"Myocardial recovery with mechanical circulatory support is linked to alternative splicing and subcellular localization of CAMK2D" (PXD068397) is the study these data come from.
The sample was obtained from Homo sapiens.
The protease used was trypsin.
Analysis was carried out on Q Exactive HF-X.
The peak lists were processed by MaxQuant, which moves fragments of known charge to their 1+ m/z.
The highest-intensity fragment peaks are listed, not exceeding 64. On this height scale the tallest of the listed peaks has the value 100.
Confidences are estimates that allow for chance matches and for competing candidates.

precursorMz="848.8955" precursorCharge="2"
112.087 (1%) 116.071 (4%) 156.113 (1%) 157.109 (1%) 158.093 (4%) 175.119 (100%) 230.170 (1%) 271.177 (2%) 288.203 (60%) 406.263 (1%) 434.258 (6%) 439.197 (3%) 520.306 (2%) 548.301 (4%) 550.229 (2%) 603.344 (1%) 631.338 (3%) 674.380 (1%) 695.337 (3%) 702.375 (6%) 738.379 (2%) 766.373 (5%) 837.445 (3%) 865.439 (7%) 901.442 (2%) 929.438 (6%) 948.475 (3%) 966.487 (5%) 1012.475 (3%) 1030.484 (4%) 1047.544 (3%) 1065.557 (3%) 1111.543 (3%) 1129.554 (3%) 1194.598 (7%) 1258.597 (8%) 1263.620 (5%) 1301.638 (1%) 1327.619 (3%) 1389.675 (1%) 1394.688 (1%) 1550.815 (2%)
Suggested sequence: (+304.21)-ENM(+15.99)AYTVEC(+47.98)LR [0.90]
Modified residues: a TMTpro tag on the N-terminus, oxidation on M3 and trioxidation on C9 | Formula: C63[13C]7H114N16[15N]2O26S2 | Theoretical neutral mass: 1695.7769 Da | Mass error: -0.2 ppm | Intensity explained: 89% | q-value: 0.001 | From protein: Cytochrome b-c1 complex subunit 2, mitochondrial (UQCRC2, P22695) | Position in protein: 117-127
Fragment ions:
112.087 (1%) [immonium R-NH3] 116.071 (4%) [unknown] 156.113 (1%) [unknown] 157.109 (1%) [y1-H2O] 158.093 (4%) [y1-NH3] 175.119 (100%) [y1] 230.170 (1%) [unknown] 271.177 (2%) [y2-NH3] 288.203 (60%) [y2] 406.263 (1%) [a1] 434.258 (6%) [b1] 439.197 (3%) [y3] 520.306 (2%) [a2] 548.301 (4%) [b2] 550.229 (2%) [y4-H2O] 603.344 (1%) [unknown] 631.338 (3%) [b3-CH4SO] 674.380 (1%) [unknown] 695.337 (3%) [b3] 702.375 (6%) [b4-CH4SO] 738.379 (2%) [a4] 766.373 (5%) [b4] 837.445 (3%) [unknown] 865.439 (7%) [b5-CH4SO] 901.442 (2%) [a5] 929.438 (6%) [b5] 948.475 (3%) [unknown] 966.487 (5%) [b6-CH4SO] 1012.475 (3%) [b6-H2O] 1030.484 (4%) [b6] 1047.544 (3%) [unknown] 1065.557 (3%) [b7-CH4SO] 1111.543 (3%) [b7-H2O] 1129.554 (3%) [b7] 1194.598 (7%) [b8-CH4SO] 1258.597 (8%) [b8] 1263.620 (5%) [unknown] 1301.638 (1%) [unknown] 1327.619 (3%) [unknown] 1389.675 (1%) [unknown] 1394.688 (1%) [unknown] 1550.815 (2%) [unknown]